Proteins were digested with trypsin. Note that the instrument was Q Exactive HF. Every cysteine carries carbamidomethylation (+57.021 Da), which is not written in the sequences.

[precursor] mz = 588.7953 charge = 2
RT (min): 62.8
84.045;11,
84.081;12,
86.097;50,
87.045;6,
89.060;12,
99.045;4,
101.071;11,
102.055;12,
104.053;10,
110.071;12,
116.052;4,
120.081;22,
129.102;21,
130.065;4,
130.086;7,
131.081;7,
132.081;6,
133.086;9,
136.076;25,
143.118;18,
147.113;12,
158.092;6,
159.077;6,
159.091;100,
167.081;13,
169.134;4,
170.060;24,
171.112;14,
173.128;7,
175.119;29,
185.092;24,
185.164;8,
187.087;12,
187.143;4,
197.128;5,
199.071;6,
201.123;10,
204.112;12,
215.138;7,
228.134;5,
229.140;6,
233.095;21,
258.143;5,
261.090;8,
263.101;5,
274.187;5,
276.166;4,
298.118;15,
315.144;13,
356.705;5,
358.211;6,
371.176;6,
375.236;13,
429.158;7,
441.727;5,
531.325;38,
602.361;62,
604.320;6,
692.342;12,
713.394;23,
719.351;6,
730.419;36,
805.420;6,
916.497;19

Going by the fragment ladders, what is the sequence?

From precursor m/z 588.7953 and charge 2+, the neutral mass comes to 1175.576 Da.

y ions read from the C-terminal end; the starting point is water plus a proton (19.018):
y1 175.119: +156.101 = R
y2 274.187: +99.068 = V
y3 375.236: +101.049 = T
y 531.325: +156.089 = a mass that would fit R, or G + V
y 602.361: +71.036 = A
y 730.419: +128.058 = Q
y 916.497: +186.078 = W
What is left from the last y ion to MH+: 260.09 = a mass that would fit E + M

So far the sequence reads {260.09}WQA{156.089}TVR, with masses in place of the unread parts.

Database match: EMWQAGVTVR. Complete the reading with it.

260.09 = EM (calculated 260.083)
156.089 = GV (calculated 156.090)
Whole peptide: calculated 1175.576 Da, measured 1175.576.

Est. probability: 99%
Explained peaks: 175.119: y1 | 274.187: y2 | 375.236: y3 | 531.325: y5 | 602.361: y6 | 730.419: y7 | 916.497: y8 | 261.090: b2 | 158.092: y1-NH3 | 358.211: y3-NH3 | 713.394: y7-NH3 | 356.705: y7-H2O++ | 429.158: b3-H2O | 102.055: a1 | 233.095: a2 | 173.128: VT-CO internal | 201.123: VT internal | 228.134: AGV internal | 258.143: GVT internal | 315.144: WQ internal | 84.045: immonium E-H2O | 101.071: immonium Q | 104.053: immonium M | 159.091: immonium W